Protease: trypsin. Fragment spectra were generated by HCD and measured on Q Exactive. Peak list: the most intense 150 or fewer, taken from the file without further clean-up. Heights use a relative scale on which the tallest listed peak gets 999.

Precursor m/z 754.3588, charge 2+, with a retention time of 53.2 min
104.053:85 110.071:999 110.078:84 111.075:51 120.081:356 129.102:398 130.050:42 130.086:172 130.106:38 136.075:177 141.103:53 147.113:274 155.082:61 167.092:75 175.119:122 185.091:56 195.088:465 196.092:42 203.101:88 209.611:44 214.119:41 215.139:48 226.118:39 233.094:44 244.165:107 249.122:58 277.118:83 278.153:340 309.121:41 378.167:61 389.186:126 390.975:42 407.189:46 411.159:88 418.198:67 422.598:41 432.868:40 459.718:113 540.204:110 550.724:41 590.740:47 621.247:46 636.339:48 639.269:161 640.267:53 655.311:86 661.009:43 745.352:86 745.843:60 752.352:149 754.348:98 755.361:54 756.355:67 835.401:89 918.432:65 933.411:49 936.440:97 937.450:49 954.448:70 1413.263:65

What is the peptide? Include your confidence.
#1 HGTDEVITTFEMK, probability 0.99

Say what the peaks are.
110.07 (imm H), 195.09 (b2), 129.10 (y1-H2O), 120.08 (imm F), 278.15 (y2), 147.11 (y1), 130.09 (y1-NH3), 639.27 (b6), 752.35 (b7), 389.19 (y3-H2O), 540.20 (b5), 936.44 (b9-H2O), 835.40 (b8-H2O), 411.16 (b4), 203.10 (internal TT), 655.31 (y5), 745.35 (precursor-H2O²⁺), 104.05 (imm M), 277.12 (internal FE), 167.09 (a2), 954.45 (b9), 756.36 (y6), 418.20 (b8-H2O²⁺), 378.17 (internal TFE), 745.84 (precursor-NH3²⁺), 249.12 (internal TF), 185.09 (internal TT-H2O), 640.27 (b6+i), 111.08 (imm H+i), 937.45 (b9-H2O+i), 215.14 (internal IT), 407.19 (y3), 196.09 (b2+i), 130.11 (y1-H2O+i)

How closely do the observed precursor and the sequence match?
A theoretical m/z of 754.3585 puts the error at +0.4 ppm.